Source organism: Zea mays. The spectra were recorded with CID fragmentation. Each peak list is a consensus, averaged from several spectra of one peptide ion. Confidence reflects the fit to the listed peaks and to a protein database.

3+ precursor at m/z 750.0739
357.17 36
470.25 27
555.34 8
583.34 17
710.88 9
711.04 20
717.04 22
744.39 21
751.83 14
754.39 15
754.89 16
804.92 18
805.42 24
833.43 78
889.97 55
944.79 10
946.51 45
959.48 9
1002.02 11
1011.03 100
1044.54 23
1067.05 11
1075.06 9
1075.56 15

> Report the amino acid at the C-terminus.
Lysine, written K.

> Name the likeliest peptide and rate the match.
VQELLGTSFTKPTSELEGIAK (0.99)

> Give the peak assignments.
357.17: b3
470.25: b4
555.34: a5
583.34: b5
710.88: y13 2+
717.04: y20 3+
744.39: precursor-NH3 3+
754.39: y14 2+
754.89: y14 2+ iso1
804.92: y15 2+
805.42: y15 2+ iso1
833.43: y16 2+
889.97: y17 2+
946.51: y18 2+
959.48: b18 2+
1002.02: y19-H2O 2+
1011.03: y19 2+
1044.54: y10
1075.06: y20 2+
1075.56: y20 2+ iso1